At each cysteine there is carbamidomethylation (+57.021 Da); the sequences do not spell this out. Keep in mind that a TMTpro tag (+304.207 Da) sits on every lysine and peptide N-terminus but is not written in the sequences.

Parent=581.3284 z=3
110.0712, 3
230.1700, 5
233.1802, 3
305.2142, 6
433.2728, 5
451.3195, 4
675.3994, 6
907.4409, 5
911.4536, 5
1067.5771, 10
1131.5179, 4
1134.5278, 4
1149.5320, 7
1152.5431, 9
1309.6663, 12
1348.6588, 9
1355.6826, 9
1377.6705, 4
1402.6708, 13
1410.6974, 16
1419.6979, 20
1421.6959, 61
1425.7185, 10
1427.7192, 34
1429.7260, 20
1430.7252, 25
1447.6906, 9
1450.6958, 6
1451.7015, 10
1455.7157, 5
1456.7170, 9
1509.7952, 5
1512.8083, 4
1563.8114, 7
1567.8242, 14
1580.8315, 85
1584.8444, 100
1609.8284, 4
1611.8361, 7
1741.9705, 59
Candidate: no reliable match
Observed mass: 1740.963 Da

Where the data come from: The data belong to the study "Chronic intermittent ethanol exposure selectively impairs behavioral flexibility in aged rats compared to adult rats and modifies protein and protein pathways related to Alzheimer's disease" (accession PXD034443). The sample derives from Rattus norvegicus. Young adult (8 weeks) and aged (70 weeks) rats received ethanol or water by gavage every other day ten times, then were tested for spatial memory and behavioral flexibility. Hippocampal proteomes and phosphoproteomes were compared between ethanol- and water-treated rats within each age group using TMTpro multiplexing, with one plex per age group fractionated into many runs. Sample details: material: hippocampus; time: aged (70 weeks old at start); tmt mix: ethanol gavage and water gavage rats; fraction: 22. Digestion of the proteins employed trypsin. Acquired on Q Exactive HF.